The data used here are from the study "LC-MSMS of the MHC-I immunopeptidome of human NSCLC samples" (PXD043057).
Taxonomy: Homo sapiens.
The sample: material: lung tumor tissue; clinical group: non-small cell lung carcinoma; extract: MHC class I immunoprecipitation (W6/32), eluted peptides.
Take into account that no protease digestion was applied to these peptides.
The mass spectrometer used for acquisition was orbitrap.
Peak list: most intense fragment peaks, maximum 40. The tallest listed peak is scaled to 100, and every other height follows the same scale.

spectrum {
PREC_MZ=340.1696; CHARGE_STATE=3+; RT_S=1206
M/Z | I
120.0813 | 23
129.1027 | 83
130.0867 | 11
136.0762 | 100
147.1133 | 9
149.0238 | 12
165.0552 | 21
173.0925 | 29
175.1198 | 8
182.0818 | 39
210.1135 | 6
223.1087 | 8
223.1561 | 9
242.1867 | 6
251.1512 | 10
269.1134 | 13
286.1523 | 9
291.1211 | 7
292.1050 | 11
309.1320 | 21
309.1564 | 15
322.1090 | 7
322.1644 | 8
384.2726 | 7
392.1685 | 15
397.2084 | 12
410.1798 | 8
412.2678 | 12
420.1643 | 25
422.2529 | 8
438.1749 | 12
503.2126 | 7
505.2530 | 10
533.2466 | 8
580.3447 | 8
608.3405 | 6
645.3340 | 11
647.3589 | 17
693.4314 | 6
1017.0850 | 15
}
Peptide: AEGNHIKSY, 95%
Modifications: none
Theoretical neutral mass: 1017.4880 Da
Precursor error: -1.0 ppm
Source protein: Zinc finger protein 618 (ZNF618, Q5T7W0)
Precursor neutral mass: 1017.487 Da
Stretches of unproven order: A1-N4, H5-I6
Matched peaks:
imm Y	136.0762
a2	173.0925
y1	182.0818
y2	269.1134
internal-GNH	309.1320
y3	397.2084
internal-EGNH	438.1749
y5	647.3589